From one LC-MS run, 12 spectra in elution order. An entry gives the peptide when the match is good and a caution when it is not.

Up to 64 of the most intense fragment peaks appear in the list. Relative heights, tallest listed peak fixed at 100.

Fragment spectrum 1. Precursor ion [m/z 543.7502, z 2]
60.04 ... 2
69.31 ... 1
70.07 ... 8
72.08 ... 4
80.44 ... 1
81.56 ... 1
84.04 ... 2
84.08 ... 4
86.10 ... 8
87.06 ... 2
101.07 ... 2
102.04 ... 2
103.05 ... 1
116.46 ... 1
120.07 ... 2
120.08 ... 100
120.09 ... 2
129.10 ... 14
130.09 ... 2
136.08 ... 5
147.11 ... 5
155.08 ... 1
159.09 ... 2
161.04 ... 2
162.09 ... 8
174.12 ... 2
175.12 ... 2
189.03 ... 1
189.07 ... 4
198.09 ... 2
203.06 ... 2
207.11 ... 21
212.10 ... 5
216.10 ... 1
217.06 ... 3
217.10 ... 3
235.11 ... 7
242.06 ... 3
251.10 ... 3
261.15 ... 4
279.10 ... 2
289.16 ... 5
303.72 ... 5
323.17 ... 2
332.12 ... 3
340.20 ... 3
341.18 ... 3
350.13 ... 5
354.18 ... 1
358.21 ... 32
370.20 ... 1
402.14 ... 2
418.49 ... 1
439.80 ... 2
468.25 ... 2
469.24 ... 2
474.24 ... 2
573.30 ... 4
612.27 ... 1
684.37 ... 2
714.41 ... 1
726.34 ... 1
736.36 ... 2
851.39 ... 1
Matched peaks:
Imm-S 60.04
Imm-P 70.07
Imm-Q-NH3 84.04
Imm-K-NH3 84.08
Imm-N 87.06
Imm-Q 101.07
Imm-F 120.08
y1-H2O 129.10
y1-NH3 130.09
Imm-Y 136.08
y1 147.11
int(SQ-H2O) 198.09
int(SD) 203.06
a2 207.11
int(PN) 212.10
int(SQ) 216.10
b2-H2O 217.10
b2 235.11
int(YS) 251.10
y2 261.15
int(DY) 279.10
b3-H2O 332.12
y3-H2O 340.20
y3-NH3 341.18
b3 350.13
y3 358.21
y4-NH3 469.24
y5 573.30
y6 736.36
y7 851.39
Candidate peptides: {"FSDYSQPNK as its M+1 isotope": "99%"}
PTMs: none
Observed mass: 1085.486 Da (M+1 peak)
Order taken from the database: F1-S2, S5-Q6

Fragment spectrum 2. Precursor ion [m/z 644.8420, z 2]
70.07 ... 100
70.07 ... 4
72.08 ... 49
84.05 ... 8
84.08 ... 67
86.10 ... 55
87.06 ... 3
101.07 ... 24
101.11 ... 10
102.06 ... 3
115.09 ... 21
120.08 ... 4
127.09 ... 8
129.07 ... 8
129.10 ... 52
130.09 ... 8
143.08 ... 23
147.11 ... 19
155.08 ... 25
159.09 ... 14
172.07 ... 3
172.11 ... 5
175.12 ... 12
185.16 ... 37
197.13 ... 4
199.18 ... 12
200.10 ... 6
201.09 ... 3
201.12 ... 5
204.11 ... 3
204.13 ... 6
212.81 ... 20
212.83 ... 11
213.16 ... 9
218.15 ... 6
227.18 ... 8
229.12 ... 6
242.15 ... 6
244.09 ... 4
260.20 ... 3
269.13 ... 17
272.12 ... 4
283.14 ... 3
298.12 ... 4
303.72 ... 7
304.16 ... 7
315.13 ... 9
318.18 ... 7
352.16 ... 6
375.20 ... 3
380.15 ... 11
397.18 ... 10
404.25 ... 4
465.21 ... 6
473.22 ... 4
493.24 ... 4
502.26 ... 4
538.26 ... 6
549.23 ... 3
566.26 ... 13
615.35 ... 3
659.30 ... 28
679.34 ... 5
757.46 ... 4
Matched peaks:
Imm-P 70.07
Imm-V 72.08
Imm-K-NH3 84.08
Imm-L/I 86.10
Imm-N 87.06
Imm-K 101.11
y1-H2O 129.10
y1-NH3 130.09
y1 147.11
a2 185.16
y2 204.13
b2 213.16
int(GAI) 242.15
int(PGN) 269.13
y3 318.18
int(PGNGA) 397.18
y4 465.21
y5-CH4SO 502.26
y11^2 538.26
y5-NH3 549.23
y5 566.26
y6-CH4SO 615.35
y6 679.34
Candidate peptides: {"LVPGNGAITM[+15.9949]NGK as its M+1 isotope": "90%"}
PTMs: oxidation on M10
Organism: Fructobacillus tropaeoli
Observed mass: 1287.669 Da (M+1 peak)
Order taken from the database: L1-V2, P3-A7

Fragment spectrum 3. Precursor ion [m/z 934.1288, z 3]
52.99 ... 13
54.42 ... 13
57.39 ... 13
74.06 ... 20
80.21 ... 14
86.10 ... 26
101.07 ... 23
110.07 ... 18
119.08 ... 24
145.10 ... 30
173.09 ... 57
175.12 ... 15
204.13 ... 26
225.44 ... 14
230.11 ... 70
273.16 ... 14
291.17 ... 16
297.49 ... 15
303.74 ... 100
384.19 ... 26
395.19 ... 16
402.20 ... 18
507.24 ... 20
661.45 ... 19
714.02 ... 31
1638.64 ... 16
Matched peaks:
y1^2 74.06
Imm-L/I 86.10
Imm-Q 101.07
Imm-H 110.07
a2 145.10
b2 173.09
y2 204.13
int(TGA) 230.11
b4-H2O 384.19
b4 402.20
y5 507.24
Candidate peptides: {"TATQLSEATIVLDPGHGGSDTGAISTDGK as its M+1 isotope": "60%"}
Observed mass: 2799.365 Da (M+1 peak)

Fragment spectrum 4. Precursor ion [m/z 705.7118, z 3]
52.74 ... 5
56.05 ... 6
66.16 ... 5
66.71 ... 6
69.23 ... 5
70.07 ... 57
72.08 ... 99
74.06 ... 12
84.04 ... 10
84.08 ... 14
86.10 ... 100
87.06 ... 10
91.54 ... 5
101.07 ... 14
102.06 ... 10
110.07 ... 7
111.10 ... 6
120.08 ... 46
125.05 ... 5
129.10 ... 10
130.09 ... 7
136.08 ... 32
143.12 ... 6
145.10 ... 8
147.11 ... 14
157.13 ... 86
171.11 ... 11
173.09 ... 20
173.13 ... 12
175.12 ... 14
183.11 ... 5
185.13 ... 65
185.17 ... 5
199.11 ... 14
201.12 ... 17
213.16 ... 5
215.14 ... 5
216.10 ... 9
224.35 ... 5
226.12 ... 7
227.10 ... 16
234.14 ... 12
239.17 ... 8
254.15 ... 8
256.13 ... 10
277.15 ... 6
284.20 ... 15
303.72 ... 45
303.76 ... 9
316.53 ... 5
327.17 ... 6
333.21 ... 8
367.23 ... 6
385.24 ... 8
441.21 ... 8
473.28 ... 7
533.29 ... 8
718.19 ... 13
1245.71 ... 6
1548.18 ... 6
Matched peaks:
Imm-P 70.07
Imm-V 72.08
y1^2 74.06
Imm-E-H2O 84.04
Imm-K-NH3 84.08
Imm-L/I 86.10
Imm-N 87.06
Imm-E 102.06
Imm-H 110.07
y1-H2O 129.10
y1-NH3 130.09
Imm-Y 136.08
int(TA-CO) 145.10
y1 147.11
a2 157.13
int(PT-CO) 171.11
int(TA) 173.09
int(VT-CO) 173.13
int(VT-H2O) 183.11
b2 185.13
int(IV-CO) 185.17
int(PT) 199.11
int(VT) 201.12
int(IV) 213.16
y2 234.14
b3 284.20
y3 333.21
b4-H2O 367.23
b4 385.24
y5 533.29
Candidate peptides: {"AIVTATANPTDYHLIAEVSK as its M+1 isotope": "85%"}
PTMs: none
Organism: Fructobacillus tropaeoli
Observed mass: 2114.114 Da (M+1 peak)
Order taken from the database: A1-I2, A5-I15, A16-E17

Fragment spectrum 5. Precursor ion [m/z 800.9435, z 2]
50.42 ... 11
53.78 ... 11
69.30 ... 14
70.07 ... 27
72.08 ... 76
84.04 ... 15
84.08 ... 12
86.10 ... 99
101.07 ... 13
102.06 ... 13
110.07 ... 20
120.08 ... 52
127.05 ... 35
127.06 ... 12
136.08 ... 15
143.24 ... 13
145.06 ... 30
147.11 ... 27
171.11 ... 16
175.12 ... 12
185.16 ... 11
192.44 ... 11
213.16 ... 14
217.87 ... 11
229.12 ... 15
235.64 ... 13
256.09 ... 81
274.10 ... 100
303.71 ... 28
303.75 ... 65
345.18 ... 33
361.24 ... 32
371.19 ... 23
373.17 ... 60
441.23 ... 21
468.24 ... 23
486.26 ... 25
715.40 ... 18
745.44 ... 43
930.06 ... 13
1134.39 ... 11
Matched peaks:
Imm-P 70.07
Imm-V 72.08
Imm-E-H2O 84.04
Imm-K-NH3 84.08
Imm-L/I 86.10
Imm-E 102.06
b2-H2O 127.05
b2 145.06
y1 147.11
int(LG) 171.11
int(VL-CO) 185.16
int(VL) 213.16
int(EV) 229.12
b3-H2O 256.09
b3 274.10
a4 345.18
y3 361.24
int(LGAE) 371.19
b4 373.17
b5-H2O 468.24
b5 486.26
y7 745.44
Candidate peptides: {"GSEVLGAELPSTVTLK": "90%"}
PTMs: none
Organism: Fructobacillus tropaeoli
Observed mass: 1599.872 Da
Order taken from the database: G1-S2, G6-L9, P10-V13, T14-L15

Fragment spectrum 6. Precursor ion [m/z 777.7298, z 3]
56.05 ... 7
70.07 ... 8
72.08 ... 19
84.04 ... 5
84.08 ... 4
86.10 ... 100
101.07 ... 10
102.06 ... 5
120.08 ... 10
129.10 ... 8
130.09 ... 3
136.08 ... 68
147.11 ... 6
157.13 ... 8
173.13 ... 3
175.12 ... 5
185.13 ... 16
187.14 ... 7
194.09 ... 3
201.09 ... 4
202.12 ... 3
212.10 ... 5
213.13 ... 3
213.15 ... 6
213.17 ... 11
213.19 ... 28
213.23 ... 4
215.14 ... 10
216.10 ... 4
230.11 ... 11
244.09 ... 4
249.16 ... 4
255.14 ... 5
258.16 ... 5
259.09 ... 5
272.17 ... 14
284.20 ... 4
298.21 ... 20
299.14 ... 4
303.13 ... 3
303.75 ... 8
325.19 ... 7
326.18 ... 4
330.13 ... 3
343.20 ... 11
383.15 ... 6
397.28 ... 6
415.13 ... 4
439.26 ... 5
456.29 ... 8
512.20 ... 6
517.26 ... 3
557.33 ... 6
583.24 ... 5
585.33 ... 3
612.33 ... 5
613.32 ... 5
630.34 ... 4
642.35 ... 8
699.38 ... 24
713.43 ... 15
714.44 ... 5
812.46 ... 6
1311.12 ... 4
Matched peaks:
Imm-P 70.07
Imm-E-H2O 84.04
Imm-L/I 86.10
Imm-Q 101.07
Imm-E 102.06
Imm-Y 136.08
int(LA-CO) 157.13
y1 175.12
int(LA) 185.13
a2 187.14
b2 215.14
int(SQ) 216.10
int(GGE) 244.09
y2-NH3 255.14
y2 272.17
int(SSQ) 303.13
y3-NH3 326.18
y3 343.20
y4-NH3 439.26
y4 456.29
b5 517.26
y5 585.33
b6-H2O 612.33
b6-NH3 613.32
b6 630.34
y6 642.35
y7 699.38
y8 812.46
Candidate peptides: {"LTSSQILSNM[+15.9949]TYYLGGELAPR as its M+1 isotope": "99%"}
PTMs: oxidation on M10
Organism: Fructobacillus tropaeoli
Observed mass: 2330.168 Da (M+1 peak)
Order taken from the database: L1-T2, S3-Q5, L7-Y13

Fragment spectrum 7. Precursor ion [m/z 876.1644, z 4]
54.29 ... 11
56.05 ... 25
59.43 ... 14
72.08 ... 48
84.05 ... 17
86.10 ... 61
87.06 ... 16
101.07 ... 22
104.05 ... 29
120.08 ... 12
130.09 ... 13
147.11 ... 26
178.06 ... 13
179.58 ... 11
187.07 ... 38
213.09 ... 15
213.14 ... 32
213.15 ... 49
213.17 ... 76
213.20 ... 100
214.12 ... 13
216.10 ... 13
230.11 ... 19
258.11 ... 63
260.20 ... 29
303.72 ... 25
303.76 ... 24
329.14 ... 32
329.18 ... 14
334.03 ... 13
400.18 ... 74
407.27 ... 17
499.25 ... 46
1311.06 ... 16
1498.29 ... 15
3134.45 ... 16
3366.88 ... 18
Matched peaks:
Imm-V 72.08
Imm-Q-NH3 84.05
Imm-L/I 86.10
Imm-N 87.06
Imm-Q 101.07
Imm-M 104.05
Imm-F 120.08
y1-NH3 130.09
y1 147.11
b2 187.07
int(AAA) 214.12
int(TN) 216.10
a3 230.11
b3 258.11
y2 260.20
b4 329.14
int(QVT) 329.18
b5 400.18
y3 407.27
b6 499.25
Candidate peptides: {"DAAAAVIDSDANAQVTQVQGMTNM[+15.9949]SSDDQAAFLK as its M+2 isotope": "40%", "DAAAAVIDSDANAQVTQVQGM[+15.9949]TNMSSDDQAAFLK as its M+2 isotope": "15%"}
The site of the modification is ambiguous.
Observed mass: 3500.628 Da (M+2 peak)

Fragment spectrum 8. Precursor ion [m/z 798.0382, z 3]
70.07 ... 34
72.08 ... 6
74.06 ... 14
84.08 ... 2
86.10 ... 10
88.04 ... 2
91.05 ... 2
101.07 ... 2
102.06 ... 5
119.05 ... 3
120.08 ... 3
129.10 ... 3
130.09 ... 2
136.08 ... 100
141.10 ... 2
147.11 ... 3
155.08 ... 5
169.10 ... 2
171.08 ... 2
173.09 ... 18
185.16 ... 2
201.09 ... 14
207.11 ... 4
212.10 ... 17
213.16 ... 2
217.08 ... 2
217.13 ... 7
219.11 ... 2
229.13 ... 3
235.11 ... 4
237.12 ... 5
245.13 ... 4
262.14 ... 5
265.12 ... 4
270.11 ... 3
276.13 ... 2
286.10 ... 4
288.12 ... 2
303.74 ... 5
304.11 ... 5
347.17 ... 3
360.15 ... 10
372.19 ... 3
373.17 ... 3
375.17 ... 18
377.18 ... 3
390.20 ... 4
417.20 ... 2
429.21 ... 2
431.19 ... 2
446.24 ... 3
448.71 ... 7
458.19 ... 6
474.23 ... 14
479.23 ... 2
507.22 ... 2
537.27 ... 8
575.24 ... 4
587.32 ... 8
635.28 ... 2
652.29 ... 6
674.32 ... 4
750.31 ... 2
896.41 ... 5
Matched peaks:
Imm-P 70.07
Imm-V 72.08
y1^2 74.06
Imm-K-NH3 84.08
Imm-L/I 86.10
Imm-D 88.04
Imm-Q 101.07
Imm-E 102.06
Imm-F 120.08
y1-H2O 129.10
y1-NH3 130.09
Imm-Y 136.08
int(AP-CO) 141.10
y1 147.11
int(AP) 169.10
a2 173.09
int(VI-CO) 185.16
b2 201.09
int(YA-CO) 207.11
int(PN) 212.10
int(VI) 213.16
int(TD) 217.08
int(PF-CO) 217.13
int(YA) 235.11
int(TY-CO) 237.12
int(PF) 245.13
y2 262.14
int(TY) 265.12
int(TDA-H2O) 270.11
int(FQ) 276.13
int(STD-H2O) 286.10
int(TDA) 288.12
int(STD) 304.11
int(PFD) 360.15
y3-H2O 372.19
y3-NH3 373.17
int(PNY) 375.17
int(NYV) 377.18
y3 390.20
int(ISTD) 417.20
int(APFD) 431.19
y7^2 448.71
int(PNYV) 474.23
int(YAPF) 479.23
int(PFDF) 507.22
y4 537.27
b5 575.24
int(PNYVI) 587.32
int(PFDFQ) 635.28
y5 652.29
b6 674.32
int(PFDFQD) 750.31
y7 896.41
Candidate peptides: {"AEPNYVISTDATYAPFDFQDK": "90%"}
PTMs: none
Organism: Fructobacillus tropaeoli
Observed mass: 2391.093 Da
Order taken from the database: A1-E2, P3-Y5, I7-A14, P15-F16

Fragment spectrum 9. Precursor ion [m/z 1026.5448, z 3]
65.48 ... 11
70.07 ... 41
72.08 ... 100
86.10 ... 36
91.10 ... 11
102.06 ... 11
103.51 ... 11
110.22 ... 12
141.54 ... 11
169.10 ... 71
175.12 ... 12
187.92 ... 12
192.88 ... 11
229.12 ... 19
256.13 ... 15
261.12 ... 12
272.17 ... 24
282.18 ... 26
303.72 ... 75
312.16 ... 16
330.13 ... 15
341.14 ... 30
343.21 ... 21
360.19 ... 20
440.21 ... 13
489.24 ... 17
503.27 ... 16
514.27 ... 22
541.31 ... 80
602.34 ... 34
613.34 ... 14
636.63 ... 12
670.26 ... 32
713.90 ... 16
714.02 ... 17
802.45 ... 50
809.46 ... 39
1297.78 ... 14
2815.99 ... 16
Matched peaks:
Imm-P 70.07
Imm-V 72.08
Imm-L/I 86.10
Imm-E 102.06
y1 175.12
int(SPA) 256.13
y2 272.17
int(PAL) 282.18
int(DVD) 330.13
int(PQD) 341.14
b5 503.27
y4 514.27
b6 602.34
y5 613.34
int(PQDVDD) 670.26
b8 802.45
y7 809.46
Candidate peptides: {"RGAAFVSLPQDVDDVEVTSPALPVVNQPR as its M+1 isotope": "90%"}
PTMs: none
Organism: Fructobacillus tropaeoli
Observed mass: 3076.613 Da (M+1 peak)
Order taken from the database: R1-F5, S7-L8, P9-L22, P23-V24, N26-Q27

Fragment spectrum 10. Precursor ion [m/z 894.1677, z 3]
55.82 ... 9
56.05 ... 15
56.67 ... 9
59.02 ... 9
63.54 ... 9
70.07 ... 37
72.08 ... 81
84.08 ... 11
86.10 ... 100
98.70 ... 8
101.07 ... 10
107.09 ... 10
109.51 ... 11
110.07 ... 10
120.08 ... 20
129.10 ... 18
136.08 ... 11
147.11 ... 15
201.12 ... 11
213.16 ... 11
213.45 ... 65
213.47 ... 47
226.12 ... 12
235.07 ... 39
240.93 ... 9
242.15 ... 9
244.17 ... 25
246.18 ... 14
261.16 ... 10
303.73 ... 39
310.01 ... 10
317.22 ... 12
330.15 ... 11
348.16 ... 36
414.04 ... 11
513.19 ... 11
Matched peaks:
Imm-P 70.07
Imm-V 72.08
Imm-K-NH3 84.08
Imm-L/I 86.10
Imm-Q 101.07
y1-H2O 129.10
y1 147.11
int(SI) 201.12
int(PQ) 226.12
b2 235.07
y5^2 244.17
y2 246.18
y3 317.22
b3-H2O 330.15
b3 348.16
Candidate peptides: {"M[+15.9949]SIQDAATVTPQQLINIRPVVAAVK as its M+1 isotope": "60%"}
Observed mass: 2679.481 Da (M+1 peak)

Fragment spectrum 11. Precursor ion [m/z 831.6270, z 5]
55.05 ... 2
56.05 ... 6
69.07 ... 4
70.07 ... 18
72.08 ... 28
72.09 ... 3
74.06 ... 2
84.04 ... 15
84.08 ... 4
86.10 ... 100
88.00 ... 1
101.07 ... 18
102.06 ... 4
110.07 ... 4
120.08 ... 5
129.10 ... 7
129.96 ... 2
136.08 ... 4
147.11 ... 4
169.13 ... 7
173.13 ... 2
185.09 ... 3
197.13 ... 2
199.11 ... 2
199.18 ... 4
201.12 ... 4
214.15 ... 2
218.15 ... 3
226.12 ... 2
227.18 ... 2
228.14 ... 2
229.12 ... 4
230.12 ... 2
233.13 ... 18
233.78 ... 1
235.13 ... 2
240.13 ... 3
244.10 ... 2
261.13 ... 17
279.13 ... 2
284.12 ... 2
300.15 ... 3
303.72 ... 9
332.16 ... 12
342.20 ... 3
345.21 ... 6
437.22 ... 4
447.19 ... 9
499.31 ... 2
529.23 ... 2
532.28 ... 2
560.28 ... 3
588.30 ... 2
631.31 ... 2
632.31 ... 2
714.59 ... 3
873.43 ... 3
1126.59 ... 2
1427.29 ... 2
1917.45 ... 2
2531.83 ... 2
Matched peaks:
Imm-P 70.07
Imm-V 72.08
y1^2 74.06
Imm-E-H2O 84.04
Imm-K-NH3 84.08
Imm-L/I 86.10
Imm-Q 101.07
Imm-E 102.06
Imm-H 110.07
y1-H2O 129.10
Imm-Y 136.08
y1 147.11
int(PS) 185.09
int(PT) 199.11
int(LI-CO) 199.18
int(PQ) 226.12
int(LI) 227.18
int(VQ) 228.14
y4-NH3^2 229.12
int(NE) 244.10
int(IDI) 342.20
y3 345.21
y8^2 437.22
y5 588.30
y8 873.43
Candidate peptides: {"KHQKPSNEYPQGGVIDIEAPIHASNVQLIDPSTNEPTK as its M+2 isotope": "55%"}
Observed mass: 4153.099 Da (M+2 peak)

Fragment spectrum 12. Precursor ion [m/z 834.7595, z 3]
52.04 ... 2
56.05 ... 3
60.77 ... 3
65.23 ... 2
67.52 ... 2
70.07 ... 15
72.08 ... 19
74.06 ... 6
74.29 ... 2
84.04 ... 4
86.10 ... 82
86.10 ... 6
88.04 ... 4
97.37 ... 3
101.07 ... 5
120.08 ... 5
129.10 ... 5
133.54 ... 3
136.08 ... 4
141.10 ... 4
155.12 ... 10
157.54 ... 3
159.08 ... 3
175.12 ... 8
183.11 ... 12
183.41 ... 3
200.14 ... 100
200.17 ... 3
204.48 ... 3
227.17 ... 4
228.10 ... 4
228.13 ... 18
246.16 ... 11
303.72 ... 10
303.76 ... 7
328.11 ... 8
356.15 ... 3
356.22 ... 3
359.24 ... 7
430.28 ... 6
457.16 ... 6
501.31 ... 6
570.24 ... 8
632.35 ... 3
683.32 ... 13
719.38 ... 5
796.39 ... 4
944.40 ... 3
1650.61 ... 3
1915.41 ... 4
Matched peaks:
Imm-P 70.07
Imm-T 74.06
Imm-E-H2O 84.04
Imm-L/I 86.10
Imm-D 88.04
Imm-Q 101.07
int(TG) 159.08
y1 175.12
a2 200.14
int(LL) 227.17
b2 228.13
y2 246.16
int(PDD) 328.11
int(ELL) 356.22
y3 359.24
y4 430.28
y5 501.31
int(PDDEL) 570.24
y6 632.35
y14^2 683.32
y7 719.38
Candidate peptides: {"NIPDDELLILSTGSQGESMAALAR as its M+1 isotope": "90%"}
PTMs: none
Organism: Fructobacillus tropaeoli
Observed mass: 2501.257 Da (M+1 peak)
Order taken from the database: N1-I2, P3-L10, S11-E17

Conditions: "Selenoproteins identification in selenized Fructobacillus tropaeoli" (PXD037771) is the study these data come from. Sample source (organism): Fructobacillus tropaeoli. Experimental condition: strain: CRL 2034; material: cell-free extract; medium: MRSf; time: 24 h growth; extract: size-exclusion chromatography selenium peak fraction, trypsin digest. The digesting enzyme was trypsin. Tandem mass spectra were obtained on Q Exactive HF by means of HCD fragmentation.